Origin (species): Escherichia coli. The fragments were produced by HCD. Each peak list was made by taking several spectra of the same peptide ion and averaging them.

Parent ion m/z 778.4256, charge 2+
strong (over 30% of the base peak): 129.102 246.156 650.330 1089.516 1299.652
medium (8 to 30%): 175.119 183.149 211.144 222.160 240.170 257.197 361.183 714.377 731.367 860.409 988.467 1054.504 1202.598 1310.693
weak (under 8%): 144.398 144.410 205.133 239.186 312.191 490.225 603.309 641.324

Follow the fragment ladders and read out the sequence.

The precursor's neutral mass is 1554.837 Da, given m/z 778.4256 and charge 2+.

y ions in order from the C-terminus, measured from water plus a proton (19.018):
y1 175.119: +156.101 = R
y2 246.156: +71.037 = A
y3 361.183: +115.027 = D
y4 490.225: +129.042 = E
y5 603.309: +113.084 = L/I
y6 731.367: +128.058 = Q
y7 860.409: +129.042 = E
y8 988.467: +128.058 = Q
y9 1089.516: +101.049 = T
y10 1202.598: +113.082 = L/I
y11 1299.652: +97.054 = P
Last y -> MH+ (whole peptide): 256.19 = a mass that would fit K + K

b ions read from the N-terminal end; the starting point is a proton (1.007):
b2 257.197: +256.190 = a mass that would fit K + K
b(n) 1310.693: +1053.496 = an unread stretch
How far from the last b ion to MH+ minus water? 227.14 = a gap that could be A + R, or L/I + N, or Q + V

From these steps alone: {256.190}PLTQEQLEDAR. Leu and Ile weigh the same, so both are written L.

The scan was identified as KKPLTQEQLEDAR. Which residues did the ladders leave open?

- KK: calculated 256.190, observed 256.190
Peptide mass: 1554.837 Da (calculated).

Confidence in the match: 0.99
Ion assignments: y1 = 175.119 | PL-CO internal = 183.149 | PL internal = 211.144 | b2-H2O = 239.186 | b2-NH3 = 240.170 | y2 = 246.156 | b2 = 257.197 | PLT internal = 312.191 | y3 = 361.183 | y4 = 490.225 | y5 = 603.309 | y11-H2O++ = 641.324 | y11++ = 650.330 | y12++ = 714.377 | y6 = 731.367 | y7 = 860.409 | y8 = 988.467 | y9 = 1089.516 | y10 = 1202.598 | y11 = 1299.652 | b11 = 1310.693